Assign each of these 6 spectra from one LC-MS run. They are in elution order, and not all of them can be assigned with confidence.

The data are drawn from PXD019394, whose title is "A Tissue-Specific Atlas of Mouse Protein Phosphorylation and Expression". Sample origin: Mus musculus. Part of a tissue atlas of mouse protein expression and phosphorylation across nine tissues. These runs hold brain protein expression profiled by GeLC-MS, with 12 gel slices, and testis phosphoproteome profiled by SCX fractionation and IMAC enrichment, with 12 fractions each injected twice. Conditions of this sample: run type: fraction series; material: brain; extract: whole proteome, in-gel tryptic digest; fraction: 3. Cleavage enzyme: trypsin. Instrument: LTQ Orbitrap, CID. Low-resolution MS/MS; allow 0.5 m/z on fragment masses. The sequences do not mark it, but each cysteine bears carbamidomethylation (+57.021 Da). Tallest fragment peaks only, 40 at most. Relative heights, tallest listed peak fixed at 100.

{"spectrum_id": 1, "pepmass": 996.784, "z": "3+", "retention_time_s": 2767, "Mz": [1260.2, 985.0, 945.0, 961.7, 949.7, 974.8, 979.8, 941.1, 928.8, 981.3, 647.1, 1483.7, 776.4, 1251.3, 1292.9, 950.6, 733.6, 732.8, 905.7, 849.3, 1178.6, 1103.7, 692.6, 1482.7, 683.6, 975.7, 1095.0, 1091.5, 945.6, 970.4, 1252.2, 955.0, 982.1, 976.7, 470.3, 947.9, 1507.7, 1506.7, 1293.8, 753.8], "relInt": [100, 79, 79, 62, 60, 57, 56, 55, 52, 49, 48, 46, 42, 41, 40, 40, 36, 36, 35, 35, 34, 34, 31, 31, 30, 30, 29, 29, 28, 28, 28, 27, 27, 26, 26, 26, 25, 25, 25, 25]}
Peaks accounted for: 776.4: y6 | 1091.5: y9 | 1178.6: y10 | 1506.7: y13 | 753.8: y13²⁺ | 1103.7: y19²⁺ | 1260.2: y22²⁺ | 470.3: b4 | 1482.7: b13 | 849.3: b15²⁺ | 949.7: b17²⁺ | 647.1: y11²⁺ or y5 | 1507.7: y13+i
Suggested sequence: LENLPDTQDQQTVDVNSVSEEN(+0.98)ENNR [0.35]; or LENLPDTQDQQTVDVNSVSEENEN(+0.98)NR [0.25]; or LENLPDTQDQQTVDVNSVSEENENN(+0.98)R [0.25]
Same sequence; the site is what is uncertain.

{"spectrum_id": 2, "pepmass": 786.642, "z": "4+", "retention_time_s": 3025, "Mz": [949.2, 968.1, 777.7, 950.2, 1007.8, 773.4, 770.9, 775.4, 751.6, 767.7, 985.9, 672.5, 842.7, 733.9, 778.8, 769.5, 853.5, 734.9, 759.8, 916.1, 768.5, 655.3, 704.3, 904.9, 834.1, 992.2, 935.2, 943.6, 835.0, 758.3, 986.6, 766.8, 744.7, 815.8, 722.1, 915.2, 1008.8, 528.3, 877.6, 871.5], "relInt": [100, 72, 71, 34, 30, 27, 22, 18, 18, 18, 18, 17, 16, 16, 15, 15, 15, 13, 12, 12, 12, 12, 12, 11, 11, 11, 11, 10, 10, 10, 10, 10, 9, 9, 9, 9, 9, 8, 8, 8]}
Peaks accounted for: none made
Suggested sequence: unidentified

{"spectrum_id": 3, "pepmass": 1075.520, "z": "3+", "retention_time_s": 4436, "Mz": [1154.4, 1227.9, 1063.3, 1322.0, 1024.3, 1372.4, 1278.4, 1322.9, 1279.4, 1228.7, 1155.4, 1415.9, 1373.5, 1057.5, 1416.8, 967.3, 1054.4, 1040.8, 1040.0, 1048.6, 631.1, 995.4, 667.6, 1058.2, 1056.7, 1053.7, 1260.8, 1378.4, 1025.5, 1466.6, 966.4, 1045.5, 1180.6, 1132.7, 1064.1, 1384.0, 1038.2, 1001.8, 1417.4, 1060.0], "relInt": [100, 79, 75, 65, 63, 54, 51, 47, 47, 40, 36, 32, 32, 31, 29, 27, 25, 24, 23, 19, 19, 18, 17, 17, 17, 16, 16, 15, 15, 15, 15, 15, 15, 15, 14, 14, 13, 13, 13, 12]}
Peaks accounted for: 667.6: y6 | 1260.8: y11 | 631.1: y11²⁺ | 966.4: y17²⁺ | 1024.3: y18²⁺ | 1154.4: y20²⁺ | 1227.9: y21²⁺ | 1322.0: y23²⁺ | 1372.4: y24²⁺ | 1415.9: y25²⁺ | 1466.6: y26²⁺ | 1063.3: b10 | 1045.5: b10-H2O | 1278.4: y22²⁺ or b23²⁺
Suggested sequence: FGSTSTSTFFLDINEDAEPAFYDRPGPIK isolated at M+2 [0.80]; or FGSTSTSTFFLDIN(+0.98)EDAEPAFYDRPGPIK isolated at M+1 [0.10]
Deamidation and a 13C precursor both add about 1 Da.

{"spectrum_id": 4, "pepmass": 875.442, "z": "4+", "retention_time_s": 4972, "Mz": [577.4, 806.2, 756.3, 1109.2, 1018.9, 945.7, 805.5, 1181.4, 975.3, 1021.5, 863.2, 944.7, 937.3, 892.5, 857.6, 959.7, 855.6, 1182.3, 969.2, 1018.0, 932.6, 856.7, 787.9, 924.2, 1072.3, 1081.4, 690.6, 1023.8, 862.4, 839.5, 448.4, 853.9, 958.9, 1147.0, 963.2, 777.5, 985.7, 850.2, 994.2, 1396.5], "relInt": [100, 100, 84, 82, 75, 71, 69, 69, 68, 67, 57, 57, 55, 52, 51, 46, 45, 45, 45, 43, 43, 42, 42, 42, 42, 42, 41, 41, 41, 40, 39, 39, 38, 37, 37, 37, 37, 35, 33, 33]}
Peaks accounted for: 448.4: y3 | 577.4: y4 | 690.6: y5 | 777.5: y6 | 892.5: y7 | 1021.5: y8 | 985.7: b9 | 805.5: b14²⁺ | 862.4: b15²⁺ | 1018.0: b17²⁺ or b27³⁺
Suggested sequence: AVVHTHLLNPEWLVNYFGSLSVEDSLECLR isolated at M+1 [0.40]; or AVVHTHLLNPEWLVN(+0.98)YFGSLSVEDSLECLR [0.25]; or AVVHTHLLN(+0.98)PEWLVNYFGSLSVEDSLECLR [0.20]

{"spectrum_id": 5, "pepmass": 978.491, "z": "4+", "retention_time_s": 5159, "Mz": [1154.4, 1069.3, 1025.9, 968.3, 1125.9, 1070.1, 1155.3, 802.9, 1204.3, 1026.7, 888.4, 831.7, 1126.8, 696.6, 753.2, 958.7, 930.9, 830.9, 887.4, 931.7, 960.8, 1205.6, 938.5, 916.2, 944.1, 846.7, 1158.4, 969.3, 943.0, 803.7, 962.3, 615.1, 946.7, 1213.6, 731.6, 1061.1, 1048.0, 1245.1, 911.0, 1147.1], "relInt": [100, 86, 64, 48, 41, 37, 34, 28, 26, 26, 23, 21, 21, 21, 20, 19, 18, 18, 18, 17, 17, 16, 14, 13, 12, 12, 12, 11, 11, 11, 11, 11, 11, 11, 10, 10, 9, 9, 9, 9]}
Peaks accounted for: 1025.9: y19²⁺ | 1069.3: y20²⁺ | 1125.9: y21²⁺ | 1154.4: y22²⁺ | 1204.3: y23²⁺ | 887.4: b9 | 930.9: b19²⁺
Suggested sequence: ALCGLTEAAAQAAYLVGISDPN(+0.98)SQAGHQGLVDPIQFAR [0.40]; or ALCGLTEAAAQAAYLVGISDPNSQAGHQ(+0.98)GLVDPIQFAR [0.15]; or ALCGLTEAAAQAAYLVGISDPNSQ(+0.98)AGHQGLVDPIQFAR [0.15]; or ALCGLTEAAAQAAYLVGISDPNSQAGHQGLVDPIQ(+0.98)FAR [0.05]
Same sequence; the site is what is uncertain.

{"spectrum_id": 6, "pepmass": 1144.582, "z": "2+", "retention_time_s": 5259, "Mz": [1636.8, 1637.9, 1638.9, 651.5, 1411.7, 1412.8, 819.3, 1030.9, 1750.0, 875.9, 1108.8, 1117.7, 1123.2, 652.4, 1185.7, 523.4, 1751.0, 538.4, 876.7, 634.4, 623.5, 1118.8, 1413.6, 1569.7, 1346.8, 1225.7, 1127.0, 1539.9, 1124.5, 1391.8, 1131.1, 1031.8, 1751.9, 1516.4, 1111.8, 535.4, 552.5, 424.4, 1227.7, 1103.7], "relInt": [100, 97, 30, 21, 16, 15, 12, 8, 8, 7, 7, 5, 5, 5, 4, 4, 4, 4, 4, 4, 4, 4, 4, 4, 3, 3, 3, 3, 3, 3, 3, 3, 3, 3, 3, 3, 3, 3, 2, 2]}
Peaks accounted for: 1185.7: y9 | 1411.7: y11 | 1539.9: y12 | 1636.8: y13 | 819.3: y13²⁺ | 1750.0: y14 | 538.4: b4 | 651.5: b5 | 1346.8: b11 | 1751.9: b14 | 634.4: b5-NH3 | 623.5: a5 | 652.4: b5+i | 1412.8: y11+i | 1637.9: y13+i | 1751.0: y14+i
Suggested sequence: VQFYIPQPEEDIYELLYK isolated at M+1 [0.90]
Theoretical neutral mass: 2286.1460 Da; Share of listed intensity explained: 72%